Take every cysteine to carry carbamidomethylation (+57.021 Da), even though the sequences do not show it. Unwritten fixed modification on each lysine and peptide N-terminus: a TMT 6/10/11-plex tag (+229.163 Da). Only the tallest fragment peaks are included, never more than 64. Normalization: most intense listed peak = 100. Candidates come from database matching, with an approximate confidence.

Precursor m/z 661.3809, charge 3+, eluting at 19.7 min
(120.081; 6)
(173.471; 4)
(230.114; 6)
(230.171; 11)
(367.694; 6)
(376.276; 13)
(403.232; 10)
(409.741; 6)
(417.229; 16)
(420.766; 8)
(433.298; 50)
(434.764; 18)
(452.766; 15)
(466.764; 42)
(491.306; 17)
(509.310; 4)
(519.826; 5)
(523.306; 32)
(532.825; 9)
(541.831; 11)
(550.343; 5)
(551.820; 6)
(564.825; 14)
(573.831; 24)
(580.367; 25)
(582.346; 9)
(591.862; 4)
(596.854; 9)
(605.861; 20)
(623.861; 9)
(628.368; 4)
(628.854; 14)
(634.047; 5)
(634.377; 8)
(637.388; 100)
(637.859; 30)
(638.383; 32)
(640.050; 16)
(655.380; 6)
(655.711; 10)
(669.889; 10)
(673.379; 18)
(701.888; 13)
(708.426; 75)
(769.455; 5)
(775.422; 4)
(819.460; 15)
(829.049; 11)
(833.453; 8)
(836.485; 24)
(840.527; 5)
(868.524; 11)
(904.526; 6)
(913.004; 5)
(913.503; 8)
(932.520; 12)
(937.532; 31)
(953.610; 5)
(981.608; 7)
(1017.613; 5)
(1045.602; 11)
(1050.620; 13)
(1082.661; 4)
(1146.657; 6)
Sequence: RGGSM[+15.9949]VVLTQAGFGK
Estimated probability: 99%
Mods: oxidation on M5; Theoretical neutral mass: 1981.1185 Da; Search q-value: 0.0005
Peaks accounted for:
m/z 637.388: y4
m/z 708.426: y5
m/z 433.298: y2
m/z 466.764: b7++
m/z 523.306: b8++
m/z 937.532: y7
m/z 637.859: b10++
m/z 580.367: y3
m/z 836.485: y6
m/z 573.831: b9++
m/z 673.379: b11++
m/z 417.229: b6++
m/z 640.050: p-CH4SO+++
m/z 819.460: y6-NH3
m/z 564.825: b9-H2O++
m/z 628.854: b10-H2O++
m/z 376.276: y1
m/z 701.888: b12++
m/z 1050.620: y8
m/z 932.520: b7
m/z 230.171: tag ion
m/z 1045.602: b8
m/z 868.524: b7-CH4SO
m/z 655.711: p-NH3+++
m/z 833.453: b6
m/z 981.608: b8-CH4SO
m/z 230.114: internal-TQ
m/z 1146.657: b9
m/z 367.694: b5++
m/z 655.380: p-H2O+++
m/z 904.526: a7
m/z 120.081: immonium F
m/z 769.455: b6-CH4SO
m/z 1017.613: a8
m/z 1082.661: b9-CH4SO
m/z 775.422: b13++

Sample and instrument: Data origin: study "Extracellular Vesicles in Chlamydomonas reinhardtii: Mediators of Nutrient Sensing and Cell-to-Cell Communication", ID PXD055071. Organism: Chlamydomonas reinhardtii. Sample details: material: extracellular vesicles from culture medium. Digest: trypsin. Acquisition: HCD on Orbitrap Fusion.